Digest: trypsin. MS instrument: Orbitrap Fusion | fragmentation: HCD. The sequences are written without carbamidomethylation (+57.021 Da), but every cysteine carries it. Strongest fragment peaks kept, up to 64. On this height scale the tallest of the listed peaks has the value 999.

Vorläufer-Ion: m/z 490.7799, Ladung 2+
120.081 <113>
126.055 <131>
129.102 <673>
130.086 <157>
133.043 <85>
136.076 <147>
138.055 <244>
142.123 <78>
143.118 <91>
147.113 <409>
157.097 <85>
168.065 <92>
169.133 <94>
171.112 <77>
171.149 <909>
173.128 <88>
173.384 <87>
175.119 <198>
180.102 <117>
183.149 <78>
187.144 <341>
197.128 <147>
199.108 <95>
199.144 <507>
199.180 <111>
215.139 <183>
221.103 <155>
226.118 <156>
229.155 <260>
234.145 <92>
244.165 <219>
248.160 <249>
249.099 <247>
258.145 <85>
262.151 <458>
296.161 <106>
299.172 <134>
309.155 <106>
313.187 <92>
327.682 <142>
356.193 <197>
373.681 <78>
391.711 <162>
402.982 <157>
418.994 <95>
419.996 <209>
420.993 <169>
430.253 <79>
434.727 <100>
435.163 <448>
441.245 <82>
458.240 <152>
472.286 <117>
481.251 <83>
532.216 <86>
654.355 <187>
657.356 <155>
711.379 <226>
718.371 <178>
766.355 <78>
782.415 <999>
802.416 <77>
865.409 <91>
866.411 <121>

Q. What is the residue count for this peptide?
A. The peptide is 10 residues long.

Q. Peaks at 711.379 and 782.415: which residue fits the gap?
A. A gap of 71.036 fits alanine (A), residue mass 71.037.

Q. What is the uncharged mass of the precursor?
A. 979.545 Da, the result of (m/z minus 1.00728) times 2.

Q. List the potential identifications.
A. VVAGPVSSHK (0.99)

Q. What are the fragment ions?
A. {"147.113": "y1", "458.240": "y4", "654.355": "y6", "327.682": "y6^2", "711.379": "y7", "356.193": "y7^2", "782.415": "y8", "391.711": "y8^2", "441.245": "y9^2", "199.144": "b2", "129.102": "y1-H2O", "130.086": "y1-NH3", "171.149": "a2", "226.118": "int AGP"}

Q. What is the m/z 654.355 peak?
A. The identity of the m/z 654.355 peak is y6: the last 6 residues (PVSSHK), charge 1+.

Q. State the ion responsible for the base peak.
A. Identity of m/z 782.415: y8 - the last 8 residues (AGPVSSHK), charge 1+.